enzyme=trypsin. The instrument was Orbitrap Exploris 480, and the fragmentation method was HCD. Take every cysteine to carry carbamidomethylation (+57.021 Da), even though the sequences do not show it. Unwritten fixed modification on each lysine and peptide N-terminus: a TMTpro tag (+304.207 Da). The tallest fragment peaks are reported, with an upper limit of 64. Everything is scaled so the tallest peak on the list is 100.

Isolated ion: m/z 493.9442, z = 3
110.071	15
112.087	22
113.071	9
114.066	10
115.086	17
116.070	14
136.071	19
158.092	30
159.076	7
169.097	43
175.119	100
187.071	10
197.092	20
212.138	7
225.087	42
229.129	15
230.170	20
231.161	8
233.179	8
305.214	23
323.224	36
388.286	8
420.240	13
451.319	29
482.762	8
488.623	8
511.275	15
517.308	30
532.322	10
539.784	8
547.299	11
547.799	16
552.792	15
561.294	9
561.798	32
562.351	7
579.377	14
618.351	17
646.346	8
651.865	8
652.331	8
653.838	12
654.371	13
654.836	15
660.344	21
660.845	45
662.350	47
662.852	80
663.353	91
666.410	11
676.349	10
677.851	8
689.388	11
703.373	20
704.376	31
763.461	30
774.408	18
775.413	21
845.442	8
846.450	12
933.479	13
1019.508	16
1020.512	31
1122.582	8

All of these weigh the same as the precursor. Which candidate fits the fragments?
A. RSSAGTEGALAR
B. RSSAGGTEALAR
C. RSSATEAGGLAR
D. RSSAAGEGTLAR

Candidate D: RSSAAGEGTLAR.

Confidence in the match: 0.99
Interpreted peaks:
* 112.087 = imm(R-17)
* 158.092 = y1-17
* 175.119 = y1
* 229.129 = y2-17
* 231.161 = b1^2+
* 305.214 = tag ion
* 517.308 = y5
* 561.294 = b9^2+
* 618.351 = b3-17
* 646.346 = y6
* 689.388 = b4-17
* 703.373 = y7
* 774.408 = y8
* 845.442 = y9
* 1019.508 = y11